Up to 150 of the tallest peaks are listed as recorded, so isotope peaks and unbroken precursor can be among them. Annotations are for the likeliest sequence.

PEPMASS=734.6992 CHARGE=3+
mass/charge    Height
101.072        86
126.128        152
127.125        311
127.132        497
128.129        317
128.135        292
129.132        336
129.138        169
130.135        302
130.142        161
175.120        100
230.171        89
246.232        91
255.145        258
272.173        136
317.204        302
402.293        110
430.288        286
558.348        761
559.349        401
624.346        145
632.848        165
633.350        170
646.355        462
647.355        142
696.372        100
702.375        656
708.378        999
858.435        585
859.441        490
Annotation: 175.120 (y1 +R); 272.173 (y2 +P); 646.355 (y6); 858.435 (y8 +PD); 317.204 (b1 +(tmt)-S); 430.288 (b2 +L); 558.348 (b3 +Q); 255.145 (y2-NH3); 402.293 (a2); 101.072 (imm Q); 230.171 (whole tag); 126.128 (reporter ion); 127.125 (reporter ion); 127.132 (reporter ion); 128.129 (reporter ion); 128.135 (reporter ion); 129.132 (reporter ion); 129.138 (reporter ion); 130.135 (reporter ion); 130.142 (reporter ion); 559.349 (b3 iso1); 647.355 (y6 iso1); 859.441 (y8 iso1)
Candidate: (tmt)-SLQPPPGRS(ph)DPDLSSSPR
Match confidence: probable, 90%
Modifications: a TMT 6/10/11-plex tag on the N-terminus and phosphorylation on S9
Intensity explained: 74%
Bond coverage: 7 of 17
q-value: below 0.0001
Protein match: Serine/threonine-protein kinase BRSK1 (Brsk1, Q5RJI5)
Residues whose order the peaks leave open: P4-D10, P11-D12, L13-S16

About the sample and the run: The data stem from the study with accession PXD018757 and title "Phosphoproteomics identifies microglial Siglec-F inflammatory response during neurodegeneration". The sample comes from Mus musculus. Digestion of the proteins employed trypsin. Fragmentation was carried out by HCD.